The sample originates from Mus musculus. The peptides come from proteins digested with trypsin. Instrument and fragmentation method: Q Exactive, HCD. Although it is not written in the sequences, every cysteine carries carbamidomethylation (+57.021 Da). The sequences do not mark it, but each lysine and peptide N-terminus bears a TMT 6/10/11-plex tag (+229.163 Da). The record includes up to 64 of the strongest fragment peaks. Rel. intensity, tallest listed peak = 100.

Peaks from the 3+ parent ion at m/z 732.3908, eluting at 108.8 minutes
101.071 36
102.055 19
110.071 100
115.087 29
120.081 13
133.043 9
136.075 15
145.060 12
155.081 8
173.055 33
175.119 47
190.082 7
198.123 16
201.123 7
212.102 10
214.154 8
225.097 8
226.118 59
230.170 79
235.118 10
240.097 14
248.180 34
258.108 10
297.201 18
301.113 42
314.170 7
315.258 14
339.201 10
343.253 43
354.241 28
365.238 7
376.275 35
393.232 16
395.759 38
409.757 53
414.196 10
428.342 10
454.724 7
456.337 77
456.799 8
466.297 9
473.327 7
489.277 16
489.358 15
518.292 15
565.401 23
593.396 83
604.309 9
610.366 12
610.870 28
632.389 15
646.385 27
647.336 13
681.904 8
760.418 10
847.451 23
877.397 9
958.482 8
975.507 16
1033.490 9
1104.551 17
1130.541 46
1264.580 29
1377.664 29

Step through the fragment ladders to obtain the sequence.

The precursor at m/z 732.3908 with charge 3+ has a neutral mass of 2194.151 Da.

y series, read from the C-terminus, beginning at water plus a proton (19.018):
y1 175.119: +156.101 = R
y 518.292: +343.173 = a gap that this step does not resolve
y 647.336: +129.044 = E
y 760.418: +113.082 = L/I
y 847.451: +87.033 = S
y 975.507: +128.056 = Q
y 1104.551: +129.044 = E
y 1264.580: +160.029 = C(+57.02)
y 1377.664: +113.084 = L/I
Gap from the last y ion to MH+: 817.49 = a gap that this step does not resolve

b series, N-terminal residue first, counted from a proton (1.007):
b1 343.253: +342.246 = L/I with the terminal +229.16
b2 456.337: +113.084 = L/I
b3 593.396: +137.059 = H

Joining the ladders at b 593.396 and y 1377.664: 225.11 = a gap, perhaps P + Q

Combined: LLH(225.11 Da)LCEQSLE(343.173 Da)R. These steps give only the mass of each gap. Mass does not tell L from I, so L stands for either.

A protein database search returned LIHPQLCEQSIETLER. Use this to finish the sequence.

225.11: PQ, 225.111 by calculation
343.173: TLE, 343.174 by calculation
The peptide's calculated mass is 2194.162 Da.

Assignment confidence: 0.99
Marked peaks: immonium Q 101.071; immonium E 102.055; immonium H 110.071; immonium C(cam) 133.043; y1 175.119; internal PQ-CO 198.123; internal SI 201.123; internal PQ 226.118; cleaved tag 230.170; internal HP 235.118; internal EQ-H2O 240.097; internal EQ 258.108; b3^2+ 297.201; a1 315.258; internal PQL 339.201; b1 343.253; b5^2+ 409.757; a2 428.342; b2 456.337; b6^2+ 466.297; y4 518.292; a3 565.401; b3 593.396; y5 647.336; y6 760.418; y7 847.451; y8-NH3 958.482; y8 975.507; y9 1104.551; y10 1264.580; y11 1377.664